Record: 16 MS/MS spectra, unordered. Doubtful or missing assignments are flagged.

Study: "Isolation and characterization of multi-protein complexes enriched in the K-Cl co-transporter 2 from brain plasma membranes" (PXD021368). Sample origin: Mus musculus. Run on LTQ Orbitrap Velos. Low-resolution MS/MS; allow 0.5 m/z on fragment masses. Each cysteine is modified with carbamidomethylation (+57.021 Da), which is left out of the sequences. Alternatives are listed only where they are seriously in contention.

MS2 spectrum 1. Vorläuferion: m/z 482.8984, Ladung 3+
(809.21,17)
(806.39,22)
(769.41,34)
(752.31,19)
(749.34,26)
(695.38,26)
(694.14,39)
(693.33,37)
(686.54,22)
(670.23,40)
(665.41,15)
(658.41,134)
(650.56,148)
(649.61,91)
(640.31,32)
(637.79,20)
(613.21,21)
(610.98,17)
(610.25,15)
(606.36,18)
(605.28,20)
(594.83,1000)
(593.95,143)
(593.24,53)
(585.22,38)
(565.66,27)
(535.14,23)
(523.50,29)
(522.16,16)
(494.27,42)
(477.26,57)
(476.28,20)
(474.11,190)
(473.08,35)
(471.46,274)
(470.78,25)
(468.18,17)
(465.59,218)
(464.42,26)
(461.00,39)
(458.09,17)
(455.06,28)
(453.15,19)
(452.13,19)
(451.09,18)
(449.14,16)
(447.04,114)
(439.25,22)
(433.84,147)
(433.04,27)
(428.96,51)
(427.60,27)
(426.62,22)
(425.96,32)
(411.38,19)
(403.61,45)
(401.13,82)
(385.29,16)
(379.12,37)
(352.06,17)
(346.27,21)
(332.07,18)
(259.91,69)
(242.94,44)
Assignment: no peptide assigned

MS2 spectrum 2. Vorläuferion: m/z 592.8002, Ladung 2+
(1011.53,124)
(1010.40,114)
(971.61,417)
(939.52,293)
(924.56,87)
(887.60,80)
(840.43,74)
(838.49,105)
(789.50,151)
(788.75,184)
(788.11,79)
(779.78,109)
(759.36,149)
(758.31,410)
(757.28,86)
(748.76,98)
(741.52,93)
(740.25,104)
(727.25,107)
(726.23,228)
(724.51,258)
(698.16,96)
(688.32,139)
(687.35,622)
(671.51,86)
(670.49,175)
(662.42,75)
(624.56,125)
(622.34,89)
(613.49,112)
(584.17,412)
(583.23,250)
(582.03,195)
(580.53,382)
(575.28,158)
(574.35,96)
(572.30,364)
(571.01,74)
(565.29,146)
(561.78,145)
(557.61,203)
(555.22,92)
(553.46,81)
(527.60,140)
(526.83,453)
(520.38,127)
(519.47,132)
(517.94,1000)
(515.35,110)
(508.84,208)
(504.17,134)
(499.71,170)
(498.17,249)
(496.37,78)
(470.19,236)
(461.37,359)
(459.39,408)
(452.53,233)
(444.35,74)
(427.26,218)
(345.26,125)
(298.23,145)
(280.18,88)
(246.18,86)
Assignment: no peptide assigned

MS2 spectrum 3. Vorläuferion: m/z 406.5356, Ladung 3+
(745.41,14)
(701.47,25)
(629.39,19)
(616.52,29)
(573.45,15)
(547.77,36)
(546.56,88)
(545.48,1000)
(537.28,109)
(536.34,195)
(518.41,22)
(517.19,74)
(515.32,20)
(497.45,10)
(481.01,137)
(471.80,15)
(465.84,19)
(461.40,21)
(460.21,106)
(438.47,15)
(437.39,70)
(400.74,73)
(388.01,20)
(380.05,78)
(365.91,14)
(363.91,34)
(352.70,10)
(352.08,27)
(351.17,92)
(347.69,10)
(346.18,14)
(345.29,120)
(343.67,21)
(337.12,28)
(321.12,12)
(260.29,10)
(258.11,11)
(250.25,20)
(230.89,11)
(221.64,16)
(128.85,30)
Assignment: unidentified

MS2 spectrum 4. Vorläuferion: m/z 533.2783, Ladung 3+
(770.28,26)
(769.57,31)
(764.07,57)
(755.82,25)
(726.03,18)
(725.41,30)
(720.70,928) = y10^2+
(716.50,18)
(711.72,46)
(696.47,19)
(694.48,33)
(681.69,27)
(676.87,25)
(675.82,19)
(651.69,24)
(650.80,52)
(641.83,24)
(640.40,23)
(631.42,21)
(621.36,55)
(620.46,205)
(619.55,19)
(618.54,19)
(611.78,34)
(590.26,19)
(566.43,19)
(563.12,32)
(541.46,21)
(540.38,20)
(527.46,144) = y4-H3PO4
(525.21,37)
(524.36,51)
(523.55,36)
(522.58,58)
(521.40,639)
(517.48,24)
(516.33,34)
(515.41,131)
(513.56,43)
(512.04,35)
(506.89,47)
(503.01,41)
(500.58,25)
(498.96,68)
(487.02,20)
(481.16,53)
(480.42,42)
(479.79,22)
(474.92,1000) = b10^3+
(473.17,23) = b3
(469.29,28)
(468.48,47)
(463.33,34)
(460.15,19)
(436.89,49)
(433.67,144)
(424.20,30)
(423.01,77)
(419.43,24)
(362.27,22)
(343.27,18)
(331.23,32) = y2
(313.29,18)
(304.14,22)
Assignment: RRCRNVEIT[Phospho]RR via the M+2 peak - 85%; or RRCRN[Deamidated]VEIT[Phospho]RR via the M+1 peak - 10%
Calculated mass: 1594.7988 Da; Intensity explained: 42%; Bonds covered: 4 of 10

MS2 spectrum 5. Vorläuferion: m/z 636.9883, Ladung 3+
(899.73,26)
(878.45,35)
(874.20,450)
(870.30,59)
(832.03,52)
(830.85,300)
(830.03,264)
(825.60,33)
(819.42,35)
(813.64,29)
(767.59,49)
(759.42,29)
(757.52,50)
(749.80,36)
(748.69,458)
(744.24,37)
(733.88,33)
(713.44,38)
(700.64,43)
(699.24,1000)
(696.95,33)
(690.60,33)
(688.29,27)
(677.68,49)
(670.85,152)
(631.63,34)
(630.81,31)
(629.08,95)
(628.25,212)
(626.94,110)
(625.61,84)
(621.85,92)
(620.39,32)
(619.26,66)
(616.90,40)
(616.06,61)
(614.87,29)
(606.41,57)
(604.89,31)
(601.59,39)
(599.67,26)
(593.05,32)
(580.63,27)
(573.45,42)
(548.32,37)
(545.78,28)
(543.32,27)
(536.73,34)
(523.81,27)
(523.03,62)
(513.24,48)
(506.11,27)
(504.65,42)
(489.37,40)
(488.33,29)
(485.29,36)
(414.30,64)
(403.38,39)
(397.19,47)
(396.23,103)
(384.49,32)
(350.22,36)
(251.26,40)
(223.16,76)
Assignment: none found

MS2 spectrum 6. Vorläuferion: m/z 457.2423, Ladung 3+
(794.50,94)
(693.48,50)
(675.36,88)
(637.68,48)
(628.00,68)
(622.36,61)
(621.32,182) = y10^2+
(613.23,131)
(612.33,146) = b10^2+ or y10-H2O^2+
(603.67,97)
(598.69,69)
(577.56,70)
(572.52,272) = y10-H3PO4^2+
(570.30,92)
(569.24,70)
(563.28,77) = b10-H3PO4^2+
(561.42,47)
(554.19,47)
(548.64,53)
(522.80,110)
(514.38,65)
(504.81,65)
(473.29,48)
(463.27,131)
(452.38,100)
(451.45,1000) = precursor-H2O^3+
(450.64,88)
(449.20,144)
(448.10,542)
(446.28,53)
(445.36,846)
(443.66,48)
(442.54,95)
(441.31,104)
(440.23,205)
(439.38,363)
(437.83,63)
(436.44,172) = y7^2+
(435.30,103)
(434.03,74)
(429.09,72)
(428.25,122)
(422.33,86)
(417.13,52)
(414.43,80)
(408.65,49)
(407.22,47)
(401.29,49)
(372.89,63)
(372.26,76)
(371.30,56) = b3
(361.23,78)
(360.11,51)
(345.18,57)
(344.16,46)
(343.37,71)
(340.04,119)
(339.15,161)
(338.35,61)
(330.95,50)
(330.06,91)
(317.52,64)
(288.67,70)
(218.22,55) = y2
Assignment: KKNKESS[Phospho]RNAK - 50%; or KKNKES[Phospho]SRNAK - 45%

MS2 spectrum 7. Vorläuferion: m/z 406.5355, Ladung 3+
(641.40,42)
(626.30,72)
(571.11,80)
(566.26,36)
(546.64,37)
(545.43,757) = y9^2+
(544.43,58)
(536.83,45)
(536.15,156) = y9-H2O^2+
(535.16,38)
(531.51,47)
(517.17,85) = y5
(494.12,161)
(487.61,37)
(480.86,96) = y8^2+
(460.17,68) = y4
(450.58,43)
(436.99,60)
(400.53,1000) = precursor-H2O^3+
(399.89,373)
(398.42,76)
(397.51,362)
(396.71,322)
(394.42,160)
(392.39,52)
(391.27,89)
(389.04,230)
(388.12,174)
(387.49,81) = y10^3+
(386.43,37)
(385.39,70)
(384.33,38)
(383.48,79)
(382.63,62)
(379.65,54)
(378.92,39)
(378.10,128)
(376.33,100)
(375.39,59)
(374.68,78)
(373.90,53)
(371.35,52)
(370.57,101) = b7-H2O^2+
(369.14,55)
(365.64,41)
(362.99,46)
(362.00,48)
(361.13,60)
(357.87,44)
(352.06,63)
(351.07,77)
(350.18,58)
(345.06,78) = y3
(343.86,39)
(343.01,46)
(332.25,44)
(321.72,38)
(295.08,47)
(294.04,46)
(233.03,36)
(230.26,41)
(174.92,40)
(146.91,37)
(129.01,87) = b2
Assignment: GAEKEWGDGIR - 75%; or none of these - 25%

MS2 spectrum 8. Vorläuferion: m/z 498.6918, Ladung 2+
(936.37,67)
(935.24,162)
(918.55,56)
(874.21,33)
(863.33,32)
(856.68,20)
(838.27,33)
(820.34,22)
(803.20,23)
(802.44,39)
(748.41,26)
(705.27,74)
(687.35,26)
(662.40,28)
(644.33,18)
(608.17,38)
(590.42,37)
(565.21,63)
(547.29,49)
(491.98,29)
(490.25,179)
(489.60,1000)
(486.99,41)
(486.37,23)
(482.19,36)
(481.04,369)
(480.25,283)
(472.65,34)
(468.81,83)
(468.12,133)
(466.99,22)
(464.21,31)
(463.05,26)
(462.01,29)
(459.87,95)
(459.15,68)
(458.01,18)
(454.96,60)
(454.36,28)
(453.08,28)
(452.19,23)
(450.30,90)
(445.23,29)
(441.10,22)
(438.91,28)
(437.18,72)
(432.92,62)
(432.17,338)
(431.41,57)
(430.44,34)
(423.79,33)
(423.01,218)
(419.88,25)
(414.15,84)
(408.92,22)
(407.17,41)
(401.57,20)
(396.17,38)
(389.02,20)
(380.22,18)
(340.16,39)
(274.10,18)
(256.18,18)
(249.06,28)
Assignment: no peptide assigned

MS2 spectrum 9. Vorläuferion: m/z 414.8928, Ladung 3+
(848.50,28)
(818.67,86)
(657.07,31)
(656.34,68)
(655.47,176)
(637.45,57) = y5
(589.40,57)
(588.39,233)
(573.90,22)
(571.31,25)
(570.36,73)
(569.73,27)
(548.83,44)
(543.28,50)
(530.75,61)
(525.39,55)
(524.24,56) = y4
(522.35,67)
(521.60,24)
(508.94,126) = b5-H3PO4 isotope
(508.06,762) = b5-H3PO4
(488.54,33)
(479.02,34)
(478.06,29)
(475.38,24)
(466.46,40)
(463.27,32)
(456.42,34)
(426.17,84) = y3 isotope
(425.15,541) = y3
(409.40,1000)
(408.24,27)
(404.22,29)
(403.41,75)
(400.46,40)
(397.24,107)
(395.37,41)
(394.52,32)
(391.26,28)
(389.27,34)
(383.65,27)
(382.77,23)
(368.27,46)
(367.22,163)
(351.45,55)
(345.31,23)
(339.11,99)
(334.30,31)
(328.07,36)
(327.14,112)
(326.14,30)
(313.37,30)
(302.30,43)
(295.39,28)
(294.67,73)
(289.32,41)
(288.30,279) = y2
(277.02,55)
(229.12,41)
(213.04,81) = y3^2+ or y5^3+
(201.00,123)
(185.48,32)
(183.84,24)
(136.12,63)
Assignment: GRNT[Phospho]PLVHIR - 98%
Calculated mass: 1241.6394 Da; Intensity explained: 33%; Bonds covered: 4 of 9

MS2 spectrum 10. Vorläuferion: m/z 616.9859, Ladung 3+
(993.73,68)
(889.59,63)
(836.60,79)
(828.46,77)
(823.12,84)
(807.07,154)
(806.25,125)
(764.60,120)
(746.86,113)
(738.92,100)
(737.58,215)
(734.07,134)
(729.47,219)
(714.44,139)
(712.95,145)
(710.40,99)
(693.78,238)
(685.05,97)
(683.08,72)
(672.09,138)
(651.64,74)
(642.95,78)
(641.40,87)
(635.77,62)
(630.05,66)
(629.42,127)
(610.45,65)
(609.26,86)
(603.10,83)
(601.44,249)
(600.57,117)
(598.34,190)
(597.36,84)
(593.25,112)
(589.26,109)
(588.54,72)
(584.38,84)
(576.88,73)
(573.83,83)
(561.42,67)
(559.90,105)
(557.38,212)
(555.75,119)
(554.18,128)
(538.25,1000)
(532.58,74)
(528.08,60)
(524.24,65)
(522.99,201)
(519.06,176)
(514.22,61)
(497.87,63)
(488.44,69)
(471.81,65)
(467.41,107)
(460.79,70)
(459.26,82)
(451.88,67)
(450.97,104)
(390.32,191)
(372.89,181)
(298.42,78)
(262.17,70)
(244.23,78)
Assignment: unknown

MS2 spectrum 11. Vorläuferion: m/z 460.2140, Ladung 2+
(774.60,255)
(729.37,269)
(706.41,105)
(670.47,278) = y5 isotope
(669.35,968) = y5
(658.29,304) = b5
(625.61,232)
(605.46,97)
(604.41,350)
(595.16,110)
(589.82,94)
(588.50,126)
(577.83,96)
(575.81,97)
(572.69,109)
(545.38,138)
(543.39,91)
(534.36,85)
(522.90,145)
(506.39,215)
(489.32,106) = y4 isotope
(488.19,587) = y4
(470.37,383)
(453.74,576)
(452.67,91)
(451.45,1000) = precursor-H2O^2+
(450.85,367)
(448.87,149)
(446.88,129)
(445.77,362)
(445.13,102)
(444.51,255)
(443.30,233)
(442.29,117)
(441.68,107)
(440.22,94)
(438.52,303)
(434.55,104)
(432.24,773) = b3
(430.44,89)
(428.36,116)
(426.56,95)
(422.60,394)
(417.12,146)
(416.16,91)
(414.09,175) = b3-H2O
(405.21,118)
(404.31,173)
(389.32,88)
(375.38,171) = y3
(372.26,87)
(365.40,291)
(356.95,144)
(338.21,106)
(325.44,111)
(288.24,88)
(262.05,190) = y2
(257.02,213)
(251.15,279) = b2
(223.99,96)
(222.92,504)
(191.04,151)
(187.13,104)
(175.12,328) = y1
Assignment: SYT[Phospho]LISR - 80%; or S[Phospho]YTLISR - 15%

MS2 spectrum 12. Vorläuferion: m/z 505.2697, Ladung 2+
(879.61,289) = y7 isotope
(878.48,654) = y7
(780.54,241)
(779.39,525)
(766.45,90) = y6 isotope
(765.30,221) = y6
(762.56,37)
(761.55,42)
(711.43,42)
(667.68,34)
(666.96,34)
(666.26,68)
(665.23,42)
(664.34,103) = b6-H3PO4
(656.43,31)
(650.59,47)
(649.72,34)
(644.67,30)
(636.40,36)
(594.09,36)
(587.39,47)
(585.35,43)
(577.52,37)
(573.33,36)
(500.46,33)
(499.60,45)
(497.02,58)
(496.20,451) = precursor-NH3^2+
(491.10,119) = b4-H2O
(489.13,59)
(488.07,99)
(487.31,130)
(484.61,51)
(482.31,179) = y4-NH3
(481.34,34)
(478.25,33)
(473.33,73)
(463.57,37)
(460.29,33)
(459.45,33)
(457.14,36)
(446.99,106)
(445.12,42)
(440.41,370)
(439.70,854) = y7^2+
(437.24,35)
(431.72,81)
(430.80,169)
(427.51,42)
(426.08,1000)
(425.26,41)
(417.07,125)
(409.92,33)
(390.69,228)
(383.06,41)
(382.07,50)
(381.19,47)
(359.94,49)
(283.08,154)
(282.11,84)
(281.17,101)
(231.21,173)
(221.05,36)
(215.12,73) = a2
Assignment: ELS[Phospho]VRPVK via the M+2 peak - 98%
Calculated mass: 1006.5212 Da; Intensity explained: 37%; Bonds covered: 2 of 7

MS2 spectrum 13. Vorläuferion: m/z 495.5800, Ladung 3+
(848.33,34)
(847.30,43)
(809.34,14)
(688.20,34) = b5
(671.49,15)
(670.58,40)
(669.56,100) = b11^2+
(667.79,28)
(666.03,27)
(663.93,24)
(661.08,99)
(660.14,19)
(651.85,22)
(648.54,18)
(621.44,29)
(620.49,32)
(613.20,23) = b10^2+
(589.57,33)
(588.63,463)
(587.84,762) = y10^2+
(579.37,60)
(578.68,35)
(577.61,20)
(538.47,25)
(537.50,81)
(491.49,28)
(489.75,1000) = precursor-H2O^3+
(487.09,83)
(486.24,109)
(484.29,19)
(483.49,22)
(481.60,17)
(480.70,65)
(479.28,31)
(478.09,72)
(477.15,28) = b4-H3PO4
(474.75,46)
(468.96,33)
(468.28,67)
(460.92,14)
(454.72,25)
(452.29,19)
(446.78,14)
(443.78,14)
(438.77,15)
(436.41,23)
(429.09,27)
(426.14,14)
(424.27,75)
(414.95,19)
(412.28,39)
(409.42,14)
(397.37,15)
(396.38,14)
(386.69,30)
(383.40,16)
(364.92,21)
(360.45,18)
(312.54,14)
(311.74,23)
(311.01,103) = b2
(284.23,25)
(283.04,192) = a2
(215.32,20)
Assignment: YFPS[Phospho]LAHLTN[Deamidated]LK - 50%; or FYTLIPHDFGM[Oxidation]K - 15%; or YFPSLAHLT[Phospho]NLK via the M+1 peak - 5%; or none of these - 30%

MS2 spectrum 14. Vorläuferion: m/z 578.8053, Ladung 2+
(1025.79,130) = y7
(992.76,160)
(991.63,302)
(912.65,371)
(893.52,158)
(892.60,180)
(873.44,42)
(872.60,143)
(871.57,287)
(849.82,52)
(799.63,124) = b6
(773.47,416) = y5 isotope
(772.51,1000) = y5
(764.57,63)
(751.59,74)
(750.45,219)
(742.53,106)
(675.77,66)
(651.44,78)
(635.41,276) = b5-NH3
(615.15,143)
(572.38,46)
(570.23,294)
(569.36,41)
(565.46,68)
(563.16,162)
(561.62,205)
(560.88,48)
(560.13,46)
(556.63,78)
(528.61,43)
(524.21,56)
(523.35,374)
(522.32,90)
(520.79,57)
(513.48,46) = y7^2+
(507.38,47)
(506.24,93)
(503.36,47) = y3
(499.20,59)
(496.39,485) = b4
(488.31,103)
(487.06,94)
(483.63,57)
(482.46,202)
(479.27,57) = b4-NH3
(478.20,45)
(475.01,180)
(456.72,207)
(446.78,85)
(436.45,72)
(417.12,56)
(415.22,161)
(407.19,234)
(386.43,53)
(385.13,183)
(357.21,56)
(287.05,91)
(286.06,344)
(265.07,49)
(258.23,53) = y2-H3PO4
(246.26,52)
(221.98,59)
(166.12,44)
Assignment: EPRLRFT[Phospho]R via the M+2 peak - 60%; or none of these - 40%

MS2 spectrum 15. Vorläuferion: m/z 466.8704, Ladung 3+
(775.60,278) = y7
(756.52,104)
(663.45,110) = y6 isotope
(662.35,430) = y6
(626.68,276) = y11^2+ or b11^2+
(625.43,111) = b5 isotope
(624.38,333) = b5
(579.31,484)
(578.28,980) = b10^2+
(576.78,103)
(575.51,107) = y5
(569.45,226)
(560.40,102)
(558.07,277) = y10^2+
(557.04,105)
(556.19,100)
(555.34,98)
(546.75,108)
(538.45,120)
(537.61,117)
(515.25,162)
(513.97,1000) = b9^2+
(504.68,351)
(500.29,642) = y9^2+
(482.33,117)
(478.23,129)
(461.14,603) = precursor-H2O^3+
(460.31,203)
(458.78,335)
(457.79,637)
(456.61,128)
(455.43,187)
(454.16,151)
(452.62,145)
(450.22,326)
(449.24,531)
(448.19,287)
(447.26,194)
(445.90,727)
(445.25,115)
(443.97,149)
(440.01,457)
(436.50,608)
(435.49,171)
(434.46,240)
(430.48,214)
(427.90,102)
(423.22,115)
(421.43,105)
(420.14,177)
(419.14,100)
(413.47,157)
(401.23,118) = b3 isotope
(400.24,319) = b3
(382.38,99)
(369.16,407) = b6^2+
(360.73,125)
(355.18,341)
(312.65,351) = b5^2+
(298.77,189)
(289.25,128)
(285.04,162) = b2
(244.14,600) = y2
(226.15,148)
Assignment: M[Oxidation]HDSHLSSDEPK - 90%
Calculated mass: 1397.5881 Da; Intensity explained: 41%; Bonds covered: 7 of 11

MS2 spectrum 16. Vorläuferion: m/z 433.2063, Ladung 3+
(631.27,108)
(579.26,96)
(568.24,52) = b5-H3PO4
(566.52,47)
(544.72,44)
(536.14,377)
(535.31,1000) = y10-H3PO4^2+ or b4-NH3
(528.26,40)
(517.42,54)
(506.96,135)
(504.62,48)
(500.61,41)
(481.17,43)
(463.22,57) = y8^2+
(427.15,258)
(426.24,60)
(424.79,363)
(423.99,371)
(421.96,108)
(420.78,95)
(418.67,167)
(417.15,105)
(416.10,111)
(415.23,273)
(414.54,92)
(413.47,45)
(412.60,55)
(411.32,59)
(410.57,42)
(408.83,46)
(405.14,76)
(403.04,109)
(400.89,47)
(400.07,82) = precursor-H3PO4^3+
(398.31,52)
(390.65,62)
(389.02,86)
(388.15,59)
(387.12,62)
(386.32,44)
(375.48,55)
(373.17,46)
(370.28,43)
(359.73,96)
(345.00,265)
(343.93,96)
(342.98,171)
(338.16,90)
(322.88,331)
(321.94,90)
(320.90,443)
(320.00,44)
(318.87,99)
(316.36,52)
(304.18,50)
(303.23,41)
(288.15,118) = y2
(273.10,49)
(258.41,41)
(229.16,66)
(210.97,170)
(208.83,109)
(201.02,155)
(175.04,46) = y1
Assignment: QIET[Phospho]NGGDLLR via the M+2 peak - 75%; or QIET[Phospho]N[Deamidated]GGDLLR via the M+1 peak - 20%